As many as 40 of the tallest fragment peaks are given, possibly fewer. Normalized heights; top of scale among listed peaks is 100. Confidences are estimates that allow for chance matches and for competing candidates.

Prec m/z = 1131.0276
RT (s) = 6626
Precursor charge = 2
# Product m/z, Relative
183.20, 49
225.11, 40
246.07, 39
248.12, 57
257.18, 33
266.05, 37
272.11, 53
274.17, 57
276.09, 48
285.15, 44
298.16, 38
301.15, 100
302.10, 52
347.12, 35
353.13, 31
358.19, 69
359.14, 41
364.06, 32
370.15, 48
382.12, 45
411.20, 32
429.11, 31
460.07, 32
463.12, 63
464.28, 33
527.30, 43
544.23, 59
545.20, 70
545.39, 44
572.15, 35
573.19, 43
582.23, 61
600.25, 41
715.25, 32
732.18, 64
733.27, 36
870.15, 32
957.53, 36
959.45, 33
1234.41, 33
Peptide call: DGVYHC[+57.0215]LIC[+57.0215]DAPLFHSQTK - fairly confident, 90%
Calculated mass: 2260.0405 Da
Precursor error: +0.1 ppm
Backbone bonds with an ion: 7 of 18
Organism: Escherichia coli
Residues the ladder does not order: D1-V3, Y4-H5, L7-A11, P12-F14, S16-Q17, T18-K19
Explained peaks: y_2 248.12, y_4 463.12, y_5 600.25, y_8 957.53, b_3 272.11, b_5 572.15, b_6 732.18, a_5 544.23, b_6 isotope 733.27

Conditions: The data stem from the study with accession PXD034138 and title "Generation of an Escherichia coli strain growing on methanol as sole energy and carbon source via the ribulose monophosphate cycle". Sample source (organism): Escherichia coli. The study compares the proteome of an ancestral methanol-dependent Escherichia coli strain (BW25113 ΔfrmA ΔtpiA expressing mdh, hps and phi) grown on methanol plus pyruvate with that of an evolved synthetic methylotroph grown on methanol alone. Five biological replicate cultures per strain were harvested at mid-exponential phase and analysed by label-free proteomics. Experimental condition: material: cells. Digestion protease: trypsin. Run on Orbitrap Fusion Lumos. Expect fragment mass errors of up to 0.5 m/z.